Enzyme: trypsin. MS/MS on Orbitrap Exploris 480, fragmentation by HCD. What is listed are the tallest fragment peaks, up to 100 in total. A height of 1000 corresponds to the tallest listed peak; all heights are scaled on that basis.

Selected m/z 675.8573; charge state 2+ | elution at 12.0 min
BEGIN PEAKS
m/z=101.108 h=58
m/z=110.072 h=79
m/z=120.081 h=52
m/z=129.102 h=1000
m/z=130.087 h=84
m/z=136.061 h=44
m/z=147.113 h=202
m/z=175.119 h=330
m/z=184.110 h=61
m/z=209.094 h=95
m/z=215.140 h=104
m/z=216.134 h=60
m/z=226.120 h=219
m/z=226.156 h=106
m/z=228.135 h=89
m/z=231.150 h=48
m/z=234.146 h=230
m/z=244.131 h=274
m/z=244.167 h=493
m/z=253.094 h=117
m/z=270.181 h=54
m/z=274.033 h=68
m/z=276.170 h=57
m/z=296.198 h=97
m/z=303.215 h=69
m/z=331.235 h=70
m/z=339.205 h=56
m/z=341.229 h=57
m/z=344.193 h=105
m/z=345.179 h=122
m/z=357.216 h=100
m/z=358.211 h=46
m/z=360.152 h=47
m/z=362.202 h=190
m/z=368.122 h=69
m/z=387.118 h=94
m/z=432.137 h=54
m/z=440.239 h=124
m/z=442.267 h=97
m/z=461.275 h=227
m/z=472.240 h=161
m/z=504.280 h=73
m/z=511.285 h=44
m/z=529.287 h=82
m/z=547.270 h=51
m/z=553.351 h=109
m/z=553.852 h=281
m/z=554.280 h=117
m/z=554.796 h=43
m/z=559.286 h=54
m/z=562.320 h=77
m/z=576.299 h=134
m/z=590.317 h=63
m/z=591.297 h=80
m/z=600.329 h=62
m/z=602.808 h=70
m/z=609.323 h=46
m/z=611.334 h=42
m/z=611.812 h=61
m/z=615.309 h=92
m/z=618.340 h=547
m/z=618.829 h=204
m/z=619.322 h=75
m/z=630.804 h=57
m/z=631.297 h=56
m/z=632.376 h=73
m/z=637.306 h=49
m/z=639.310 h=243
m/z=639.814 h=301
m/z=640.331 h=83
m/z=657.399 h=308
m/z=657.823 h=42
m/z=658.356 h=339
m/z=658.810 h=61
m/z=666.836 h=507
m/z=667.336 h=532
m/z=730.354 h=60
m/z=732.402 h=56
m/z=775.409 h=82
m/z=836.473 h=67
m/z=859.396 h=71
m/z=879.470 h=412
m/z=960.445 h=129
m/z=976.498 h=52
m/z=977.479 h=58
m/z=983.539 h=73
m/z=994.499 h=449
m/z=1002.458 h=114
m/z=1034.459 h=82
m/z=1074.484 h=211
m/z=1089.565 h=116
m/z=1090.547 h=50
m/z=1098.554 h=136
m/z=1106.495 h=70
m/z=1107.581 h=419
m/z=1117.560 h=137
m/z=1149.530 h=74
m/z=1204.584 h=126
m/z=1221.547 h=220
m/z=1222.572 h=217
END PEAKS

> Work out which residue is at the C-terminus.
That is lysine (K).

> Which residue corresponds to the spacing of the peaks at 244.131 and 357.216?
Between the peaks lies a gap of 113.085, matching leucine or isoleucine (L/I), for which the residue mass is 113.084.

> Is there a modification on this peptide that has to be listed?
Nope.

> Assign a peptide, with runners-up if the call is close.
DKIDFRPSSASK - confident

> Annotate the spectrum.
101.108	imm(K)
120.081	imm(F)
129.102	y1-H2O
130.087	y1-NH3
147.113	y1
216.134	a2
226.120	b2-H2O
234.146	y2
244.131	b2
339.205	b3-H2O
357.216	b3
440.239	y8++
472.240	b4
504.280	internal KIDF
559.286	b10++
576.299	y6
602.808	b11++
618.340	y11++
667.336	parent-NH3++
732.402	y7
775.409	b6
879.470	y8
976.498	y9-H2O
977.479	y9-NH3
994.499	y9
1089.565	y10-H2O
1090.547	y10-NH3
1107.581	y10
1117.560	b10
1204.584	b11

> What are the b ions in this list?
b2, b3, b4, b6, b10 and b11.

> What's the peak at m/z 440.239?
Peak at m/z 440.239, assigned y8++: the last 8 residues (FRPSSASK), charge 2+.

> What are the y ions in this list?
y1, y2, y6, y7, y8, y9, y10 and y11.